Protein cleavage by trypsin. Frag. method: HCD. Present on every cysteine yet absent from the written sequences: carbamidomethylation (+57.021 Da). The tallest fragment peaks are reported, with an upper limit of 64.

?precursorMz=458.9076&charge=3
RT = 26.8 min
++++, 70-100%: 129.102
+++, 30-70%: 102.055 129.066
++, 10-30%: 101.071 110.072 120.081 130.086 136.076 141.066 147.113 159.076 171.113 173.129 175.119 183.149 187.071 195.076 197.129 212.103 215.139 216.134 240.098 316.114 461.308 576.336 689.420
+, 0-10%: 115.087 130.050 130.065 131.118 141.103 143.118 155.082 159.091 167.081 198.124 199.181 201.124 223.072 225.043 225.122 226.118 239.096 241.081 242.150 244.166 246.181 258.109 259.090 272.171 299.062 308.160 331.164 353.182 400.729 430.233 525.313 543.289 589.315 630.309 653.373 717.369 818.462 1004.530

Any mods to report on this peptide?
No modifications to list.

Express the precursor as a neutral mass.
The neutral mass is 1373.701 Da, from (m/z − 1.00728) × 3.

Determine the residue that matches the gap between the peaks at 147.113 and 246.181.
Difference 99.068, in line with valine (V) (residue mass 99.068).

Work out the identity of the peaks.
101.071 is imm Q, 102.055 is a1, 129.102 is y1-H2O, 130.086 is y1-NH3, 147.113 is y1, 240.098 is b2-H2O, 241.081 is b2-NH3, 246.181 is y2, 258.109 is b2, 316.114 is internal GEE, 331.164 is internal DSK, 353.182 is b3-H2O, 400.729 is y7-H2O²⁺, 430.233 is internal DSKV, 461.308 is y4, 576.336 is y5, 689.420 is y6, 818.462 is y7, 1004.530 is y9

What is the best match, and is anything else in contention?
EQLGEEIDSKVK
Certainty: 99%